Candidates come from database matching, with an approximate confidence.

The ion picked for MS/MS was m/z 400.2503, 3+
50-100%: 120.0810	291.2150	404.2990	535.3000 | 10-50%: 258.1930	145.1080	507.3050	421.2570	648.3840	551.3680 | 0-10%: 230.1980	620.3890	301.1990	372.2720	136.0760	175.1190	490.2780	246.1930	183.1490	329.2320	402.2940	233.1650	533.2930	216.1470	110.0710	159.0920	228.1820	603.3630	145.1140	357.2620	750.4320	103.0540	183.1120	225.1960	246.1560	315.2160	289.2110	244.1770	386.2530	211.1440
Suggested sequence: (itraq4)-LYNLFLK(itraq4) [confident, 98%]
PTMs: an iTRAQ 4-plex tag on the N-terminus and an iTRAQ 4-plex tag on K7; Molecular formula: C54[13C]6H95N11[15N]2O12; Calculated monoisotopic mass: 1197.7365 Da; Intensity explained: 84%; Bonds covered: 6 of 6; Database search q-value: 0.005; Measured neutral mass: 1197.729 Da
Peaks accounted for: 120.0810 imm(F), 136.0760 imm(Y), 145.1080 intact tag, 230.1980 a1, 258.1930 b1, 291.2150 y1, 404.2990 y2, 421.2570 b2, 507.3050 a3, 535.3000 b3, 551.3680 y3, 620.3890 a4, 648.3840 b4

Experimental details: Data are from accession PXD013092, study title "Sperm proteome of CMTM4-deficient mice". In terms of species, the sample is from Mus musculus. Experimental condition: material: sperm; itraq mix: Cmtm4 knockout and wild type. enzyme=trypsin. The measurements were made on Q Exactive.